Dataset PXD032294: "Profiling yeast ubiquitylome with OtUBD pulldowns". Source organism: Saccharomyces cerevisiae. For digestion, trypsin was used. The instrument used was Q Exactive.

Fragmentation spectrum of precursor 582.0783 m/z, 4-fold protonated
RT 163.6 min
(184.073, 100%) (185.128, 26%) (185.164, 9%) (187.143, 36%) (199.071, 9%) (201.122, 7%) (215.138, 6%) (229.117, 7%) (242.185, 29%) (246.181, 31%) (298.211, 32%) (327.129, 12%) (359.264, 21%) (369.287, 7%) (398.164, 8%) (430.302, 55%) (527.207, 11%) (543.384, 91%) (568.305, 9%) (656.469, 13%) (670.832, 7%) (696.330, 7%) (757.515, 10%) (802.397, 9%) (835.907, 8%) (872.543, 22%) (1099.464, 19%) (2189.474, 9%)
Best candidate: LKPNDAESEKEVIDTILALVK (99%)
Modified residues: none; Precursor error: +0.1 ppm; Backbone bonds with an ion: 10 of 20; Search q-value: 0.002; Observed mass: 2324.284 Da; Peptide ends: one end was not made by the enzyme; Residues whose order the peaks leave open: L1-K2, P3-D5, A6-V12, V20-K21
Ion assignments:
543.38: y5
430.30: y4
187.14: internal TI-CO
298.21: internal ILA
246.18: y2
242.19: b2
185.13: internal LA
872.54: y8
359.26: y3
656.47: y6
327.13: internal PND
527.21: internal PNDAE
757.52: y7
568.31: b5
398.16: internal PNDA
229.12: internal EV
670.83: b12 2+
201.12: internal EV-CO
215.14: internal TI